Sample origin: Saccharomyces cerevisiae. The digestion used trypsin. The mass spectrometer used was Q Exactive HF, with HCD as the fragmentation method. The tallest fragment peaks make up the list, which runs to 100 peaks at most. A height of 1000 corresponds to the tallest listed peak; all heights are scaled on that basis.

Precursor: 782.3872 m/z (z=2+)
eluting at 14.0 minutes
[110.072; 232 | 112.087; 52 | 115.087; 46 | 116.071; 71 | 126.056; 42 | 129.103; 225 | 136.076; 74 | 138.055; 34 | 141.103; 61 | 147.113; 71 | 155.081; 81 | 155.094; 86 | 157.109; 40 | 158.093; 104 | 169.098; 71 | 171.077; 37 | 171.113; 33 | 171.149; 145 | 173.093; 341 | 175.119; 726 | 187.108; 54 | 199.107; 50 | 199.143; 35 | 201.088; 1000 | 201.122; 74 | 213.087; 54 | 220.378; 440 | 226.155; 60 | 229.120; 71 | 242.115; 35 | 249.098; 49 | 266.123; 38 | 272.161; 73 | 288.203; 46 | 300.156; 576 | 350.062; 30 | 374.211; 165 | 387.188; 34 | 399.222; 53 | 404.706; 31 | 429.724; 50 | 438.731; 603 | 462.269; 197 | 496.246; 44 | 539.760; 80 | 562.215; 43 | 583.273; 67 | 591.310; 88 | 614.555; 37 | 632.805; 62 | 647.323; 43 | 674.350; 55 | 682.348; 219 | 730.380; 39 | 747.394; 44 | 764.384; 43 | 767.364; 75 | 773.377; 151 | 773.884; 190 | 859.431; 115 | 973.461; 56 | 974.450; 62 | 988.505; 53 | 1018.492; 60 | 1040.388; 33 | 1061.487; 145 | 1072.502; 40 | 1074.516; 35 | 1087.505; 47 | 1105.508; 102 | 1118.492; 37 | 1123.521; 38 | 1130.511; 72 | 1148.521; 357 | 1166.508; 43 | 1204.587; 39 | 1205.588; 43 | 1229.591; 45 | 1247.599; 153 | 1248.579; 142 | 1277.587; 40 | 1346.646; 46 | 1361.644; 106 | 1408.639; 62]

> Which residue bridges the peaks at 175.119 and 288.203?
The residue mass of leucine or isoleucine (L/I) is 113.084, which matches the gap of 113.084.

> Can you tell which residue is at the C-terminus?
Arginine (R)

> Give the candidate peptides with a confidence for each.
AEVVSSDERESSLR
Confidence: 99%
Could also be: none close

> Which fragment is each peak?
112.087 imm(R-NH3), 157.109 y1-H2O, 158.093 y1-NH3, 169.098 VS-H2O internal, 171.149 VV-CO internal, 173.093 a2, 175.119 y1, 187.108 VS internal, 199.143 VV internal, 201.088 b2, 201.122 SL internal, 229.120 EV internal, 272.161 a3, 288.203 y2, 300.156 b3, 399.222 b4, 429.724 y7-H2O++, 438.731 y7++, 462.269 y4, 496.246 y8++, 539.760 y9++, 583.273 y10++, 591.310 y5, 632.805 y11++, 682.348 y12++, 730.380 y6-NH3, 773.377 precursor-H2O++, 773.884 precursor-H2O++ isotope, 859.431 y7-NH3, 973.461 b9, 974.450 y8-NH3, 1061.487 y9-NH3, 1148.521 y10-NH3, 1247.599 y11-NH3, 1346.646 y12-NH3

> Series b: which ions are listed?
b2, b3, b4 and b9.

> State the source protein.
Pentafunctional AROM polypeptide (ARO1, P08566), residues 259 to 272.

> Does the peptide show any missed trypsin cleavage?
Number missed: 1, directly after R9.

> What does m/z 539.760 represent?
For m/z 539.760, the assignment is y9++: the last 9 residues (SDERESSLR), charge 2+.